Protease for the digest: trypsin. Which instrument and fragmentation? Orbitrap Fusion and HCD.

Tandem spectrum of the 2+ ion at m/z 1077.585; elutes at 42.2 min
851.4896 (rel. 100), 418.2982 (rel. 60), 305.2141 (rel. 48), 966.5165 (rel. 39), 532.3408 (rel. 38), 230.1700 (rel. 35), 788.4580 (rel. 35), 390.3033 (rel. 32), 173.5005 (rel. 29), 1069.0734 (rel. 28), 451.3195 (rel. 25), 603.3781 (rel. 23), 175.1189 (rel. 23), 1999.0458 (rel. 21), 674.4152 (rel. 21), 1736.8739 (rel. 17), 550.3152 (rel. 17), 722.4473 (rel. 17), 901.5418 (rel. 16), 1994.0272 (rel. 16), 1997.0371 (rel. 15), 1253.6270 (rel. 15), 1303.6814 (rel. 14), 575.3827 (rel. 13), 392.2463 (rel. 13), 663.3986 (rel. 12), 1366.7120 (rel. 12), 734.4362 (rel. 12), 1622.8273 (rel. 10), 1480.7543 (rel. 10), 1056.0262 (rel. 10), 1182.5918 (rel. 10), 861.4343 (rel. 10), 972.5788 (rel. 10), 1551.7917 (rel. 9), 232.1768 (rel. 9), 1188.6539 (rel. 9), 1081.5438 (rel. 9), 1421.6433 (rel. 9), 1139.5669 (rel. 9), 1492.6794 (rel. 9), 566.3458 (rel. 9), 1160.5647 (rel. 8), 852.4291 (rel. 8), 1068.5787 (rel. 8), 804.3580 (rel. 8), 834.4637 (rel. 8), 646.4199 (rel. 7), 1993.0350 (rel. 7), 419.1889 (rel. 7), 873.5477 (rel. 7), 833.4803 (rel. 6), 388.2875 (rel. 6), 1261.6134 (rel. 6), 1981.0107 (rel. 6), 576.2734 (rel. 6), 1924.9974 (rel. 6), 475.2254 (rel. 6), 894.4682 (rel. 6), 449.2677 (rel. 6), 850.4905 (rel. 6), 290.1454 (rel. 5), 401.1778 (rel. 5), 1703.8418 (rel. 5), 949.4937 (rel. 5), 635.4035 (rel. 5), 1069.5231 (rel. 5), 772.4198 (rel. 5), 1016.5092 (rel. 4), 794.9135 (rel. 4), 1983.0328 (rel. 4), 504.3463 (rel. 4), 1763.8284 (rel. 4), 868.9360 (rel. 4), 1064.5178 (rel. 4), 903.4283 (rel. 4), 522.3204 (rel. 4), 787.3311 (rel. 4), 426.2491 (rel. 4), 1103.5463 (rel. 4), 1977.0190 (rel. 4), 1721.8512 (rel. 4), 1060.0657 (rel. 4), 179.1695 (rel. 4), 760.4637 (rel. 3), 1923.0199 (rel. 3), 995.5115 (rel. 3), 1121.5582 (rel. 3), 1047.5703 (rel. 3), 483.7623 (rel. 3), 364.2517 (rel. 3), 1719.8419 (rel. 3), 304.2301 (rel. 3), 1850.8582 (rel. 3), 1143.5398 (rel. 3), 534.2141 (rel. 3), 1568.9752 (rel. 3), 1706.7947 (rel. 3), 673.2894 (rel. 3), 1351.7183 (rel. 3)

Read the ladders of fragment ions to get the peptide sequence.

Taking the precursor at m/z 1077.585 with its charge of 2+, we get a neutral mass of 2153.155 Da.

y series read C-terminus first; origin at water plus a proton (19.018):
y1 451.3195: +432.3017 = K(+304.21)
y2 566.3458: +115.0263 = D
y3 722.4473: +156.1015 = R
y4 851.4896: +129.0423 = E
y5 966.5165: +115.0269 = D
y6 1081.5438: +115.0273 = D
y7 1182.5918: +101.0480 = T
y8 1253.6270: +71.0352 = A
y9 1366.7120: +113.0850 = L/I
y10 1480.7543: +114.0423 = N
y11 1551.7917: +71.0374 = A
y12 1622.8273: +71.0356 = A
y13 1736.8739: +114.0466 = N
MH+ - last y ion: 417.29 = L/I with the terminal +304.21

b ions, from the N-terminus, starting at a proton (1.007):
b1 418.2982: +417.2909 = L/I with the terminal +304.21
b2 532.3408: +114.0426 = N
b3 603.3781: +71.0373 = A
b4 674.4152: +71.0371 = A
b5 788.4580: +114.0428 = N
b6 901.5418: +113.0838 = L/I
b7 972.5788: +71.0370 = A
b9 1188.6539: +216.0751 = a gap (could be D + T, or E + S, in either order)
b10 1303.6814: +115.0275 = D
b? 1703.8418: +400.1604 = residues left unassigned
Delta mass, final b ion to full peptide (MH+ minus water): 432.31 = K(+304.21)

The matching peptide is [TMTpro]-INAANIATDDERDK[TMTpro]; 2153.157 Da is its calculated mass. Note that the steps do not separate L from I.

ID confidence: 99%
Ion assignments: y4+ 851.4896, b1+ 418.2982, cleaved tag 305.2141, y5+ 966.5165, b2+ 532.3408, b5+ 788.4580, a1+ 390.3033, prec-NH3++ 1069.0734, y1+ 451.3195, b3+ 603.3781, b4+ 674.4152, y13+ 1736.8739, y3+ 722.4473, b6+ 901.5418, y8+ 1253.6270, b10+ 1303.6814, a3+ 575.3827, y9+ 1366.7120, y12+ 1622.8273, y10+ 1480.7543, y7+ 1182.5918, b7+ 972.5788, y11+ 1551.7917, b9+ 1188.6539, y6+ 1081.5438, y2+ 566.3458, b13++ 852.4291, prec-H2O++ 1068.5787, y4-NH3+ 834.4637, a4+ 646.4199, a6+ 873.5477, y4-H2O+ 833.4803, int. DER 401.1778, b13+ 1703.8418, y5-NH3+ 949.4937, b12++ 794.9135, a2+ 504.3463, y13++ 868.9360, y6-NH3+ 1064.5178, a5+ 760.4637, y13-NH3+ 1719.8419